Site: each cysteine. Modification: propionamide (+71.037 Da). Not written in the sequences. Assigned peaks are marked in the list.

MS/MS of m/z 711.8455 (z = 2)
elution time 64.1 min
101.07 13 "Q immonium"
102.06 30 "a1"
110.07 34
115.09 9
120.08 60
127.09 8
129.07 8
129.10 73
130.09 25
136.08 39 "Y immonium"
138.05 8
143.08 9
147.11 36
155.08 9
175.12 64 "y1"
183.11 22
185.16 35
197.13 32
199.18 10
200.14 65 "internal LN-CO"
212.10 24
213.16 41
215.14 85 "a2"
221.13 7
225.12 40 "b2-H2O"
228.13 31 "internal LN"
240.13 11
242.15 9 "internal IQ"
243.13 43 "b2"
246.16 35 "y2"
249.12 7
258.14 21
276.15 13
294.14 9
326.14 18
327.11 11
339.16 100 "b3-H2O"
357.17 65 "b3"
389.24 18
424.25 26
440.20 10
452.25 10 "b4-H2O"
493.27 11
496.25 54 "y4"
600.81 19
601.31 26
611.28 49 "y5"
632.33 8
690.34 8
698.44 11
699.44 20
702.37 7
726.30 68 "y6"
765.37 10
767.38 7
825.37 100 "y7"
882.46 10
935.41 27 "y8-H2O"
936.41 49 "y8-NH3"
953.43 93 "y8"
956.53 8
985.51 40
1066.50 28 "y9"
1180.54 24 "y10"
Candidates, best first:
1. ELNIQVDDSYAR: 99%
Formula: C60H95N17O23; Intensity explained: 59%; Backbone bonds with an ion: 9 of 11; From protein: 1-phosphatidylinositol 4,5-bisphosphate phosphodiesterase delta-1 (PLCD1, P51178); Neutral mass: 1421.676 Da

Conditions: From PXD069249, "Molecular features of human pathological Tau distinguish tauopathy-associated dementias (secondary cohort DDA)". Species sampled: Homo sapiens. Brain homogenised, sarkosyl-insoluble fraction isolated, FASP digestion with trypsin, C18 desalting; nanoLC (120 min gradient, C18) on Q Exactive, label-free DDA with HCD. Recorded for this sample: material: brain tissue, Brodmann area 39; extract: sarkosyl-insoluble fraction; clinical group: progressive supranuclear palsy. enzyme=trypsin. These are HCD spectra acquired on Q Exactive HF.